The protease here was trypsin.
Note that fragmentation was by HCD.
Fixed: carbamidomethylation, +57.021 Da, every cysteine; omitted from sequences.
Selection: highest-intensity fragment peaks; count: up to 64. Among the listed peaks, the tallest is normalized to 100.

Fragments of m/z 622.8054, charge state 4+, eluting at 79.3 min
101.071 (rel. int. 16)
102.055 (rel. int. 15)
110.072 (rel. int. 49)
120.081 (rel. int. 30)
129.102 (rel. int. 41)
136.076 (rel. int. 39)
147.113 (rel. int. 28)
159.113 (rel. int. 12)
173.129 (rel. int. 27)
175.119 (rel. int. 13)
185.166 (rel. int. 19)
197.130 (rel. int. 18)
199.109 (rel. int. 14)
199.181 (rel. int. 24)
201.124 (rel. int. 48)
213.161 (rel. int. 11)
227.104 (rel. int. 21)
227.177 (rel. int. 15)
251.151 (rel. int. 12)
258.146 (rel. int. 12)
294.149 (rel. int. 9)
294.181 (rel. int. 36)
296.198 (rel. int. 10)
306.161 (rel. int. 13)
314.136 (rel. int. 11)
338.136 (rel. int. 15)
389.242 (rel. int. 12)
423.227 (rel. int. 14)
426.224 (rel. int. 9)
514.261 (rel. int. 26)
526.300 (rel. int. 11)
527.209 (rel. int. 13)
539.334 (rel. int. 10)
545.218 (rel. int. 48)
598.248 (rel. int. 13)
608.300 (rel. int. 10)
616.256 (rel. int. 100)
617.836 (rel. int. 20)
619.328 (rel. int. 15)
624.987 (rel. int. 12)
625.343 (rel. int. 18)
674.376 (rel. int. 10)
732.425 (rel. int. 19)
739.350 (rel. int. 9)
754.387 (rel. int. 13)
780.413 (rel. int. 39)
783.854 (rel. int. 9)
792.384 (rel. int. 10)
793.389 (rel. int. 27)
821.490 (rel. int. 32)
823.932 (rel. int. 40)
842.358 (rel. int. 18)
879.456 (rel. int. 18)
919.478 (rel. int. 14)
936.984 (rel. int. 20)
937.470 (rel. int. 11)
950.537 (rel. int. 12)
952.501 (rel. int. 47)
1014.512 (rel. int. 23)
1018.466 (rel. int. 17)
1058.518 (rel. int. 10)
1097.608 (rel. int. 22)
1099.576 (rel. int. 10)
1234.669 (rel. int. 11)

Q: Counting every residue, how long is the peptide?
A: The peptide is 22 residues long.

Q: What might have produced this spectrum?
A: {"KEGDDAPESPDIHFEPVVHLEK": "99%"}

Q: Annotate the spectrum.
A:
ion	m/z
b6	616.256
Imm-H	110.072
b5	545.218
y1-H2O	129.102
y14^2	823.932
y13^2	780.413
y7	821.490
Imm-F	120.081
y1	147.113
y9	1097.608
internal PE	227.104
y16^2	936.984
y10^2	617.836
b8	842.358
y15-H2O^2	879.456
internal PV	197.130
Imm-E	102.055
internal PE-CO	199.109
b6-H2O	598.248
b5-H2O	527.209
b2	258.146
y3	389.242
internal IH	251.151
y8	950.537
y16^3	624.987
y4	526.300
y10	1234.669
internal PES	314.136
y11^2	674.376
internal PVV	296.198

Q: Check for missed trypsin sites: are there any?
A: After K1; 1 in total.

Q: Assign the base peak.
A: That peak, m/z 616.256, is b6: the first 6 residues (KEGDDA), charge 1+.

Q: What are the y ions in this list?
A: y1, y3, y4, y7, y8, y9, y10, y11, y13, y14 and y16.

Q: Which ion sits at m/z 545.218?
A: m/z 545.218 corresponds to b5, i.e. the first 5 residues (KEGDD), charge 1+.